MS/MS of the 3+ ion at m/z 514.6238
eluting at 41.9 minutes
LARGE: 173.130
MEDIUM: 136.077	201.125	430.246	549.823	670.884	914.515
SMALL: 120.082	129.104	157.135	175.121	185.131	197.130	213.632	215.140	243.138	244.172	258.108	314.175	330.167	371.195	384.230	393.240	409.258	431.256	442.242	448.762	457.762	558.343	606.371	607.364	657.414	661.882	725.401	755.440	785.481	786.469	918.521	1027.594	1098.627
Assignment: IESNAELPVLMLGR
Match probability: 85%
Not ruled out: anything else, probability 15%
Modified residues: none | Calculated mass: 1540.8283 Da | Precursor mass error: +13.8 ppm | Bond coverage: 6 of 13 | Protein match: Serine protease HTRA4 (HTRA4, P83105) | Residues whose order the peaks leave open: I1-E2, E6-L7, P8-G13
Marked peaks: 175.121 y1, 215.140 a2, 243.138 b2, 330.167 b3, 393.240 y7++, 549.823 y10++, 785.481 y7, 1027.594 y9, 1098.627 y10

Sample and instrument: Organism of origin: Homo sapiens. Recorded for this sample: strain: HK-2; material: cells; treatment: sodium oxalate. For digestion, trypsin was used. MS/MS on Q Exactive, fragmentation by HCD.